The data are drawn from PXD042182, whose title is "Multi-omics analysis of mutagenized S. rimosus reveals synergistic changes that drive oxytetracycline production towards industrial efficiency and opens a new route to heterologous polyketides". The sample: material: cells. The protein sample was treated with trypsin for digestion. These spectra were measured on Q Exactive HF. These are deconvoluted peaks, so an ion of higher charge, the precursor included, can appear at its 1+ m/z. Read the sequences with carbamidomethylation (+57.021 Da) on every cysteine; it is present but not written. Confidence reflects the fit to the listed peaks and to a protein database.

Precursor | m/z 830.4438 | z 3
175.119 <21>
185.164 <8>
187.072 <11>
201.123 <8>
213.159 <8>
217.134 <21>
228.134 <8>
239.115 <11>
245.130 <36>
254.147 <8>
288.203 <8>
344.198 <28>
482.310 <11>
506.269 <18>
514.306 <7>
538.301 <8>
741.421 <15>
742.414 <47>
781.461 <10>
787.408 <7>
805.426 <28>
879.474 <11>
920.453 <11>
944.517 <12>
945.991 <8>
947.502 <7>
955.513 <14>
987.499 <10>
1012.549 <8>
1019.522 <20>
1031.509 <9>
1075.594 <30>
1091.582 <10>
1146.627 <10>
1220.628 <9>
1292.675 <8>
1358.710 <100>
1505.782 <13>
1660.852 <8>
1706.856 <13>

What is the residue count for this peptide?
Number of residues: 23.

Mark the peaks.
175.119 y1 | 187.072 int. DA | 217.134 int. PF-28 | 228.134 int. IN | 245.130 int. PF | 254.147 b3 | 288.203 y2 | 344.198 int. VPF | 514.306 int. PFVVA | 538.301 y9^2 | 742.414 y6 | 879.474 y7 | 945.991 y17^2 | 1075.594 y9 | 1146.627 y10 | 1358.710 y12 | 1505.782 y13 | 1706.856 y15

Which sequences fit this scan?
GVPFVVAINSFPDAPVHPVEEIR
Probability correct: 0.99

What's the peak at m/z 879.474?
What appears at m/z 879.474 is y7, namely the last 7 residues (HPVEEIR), charge 1+.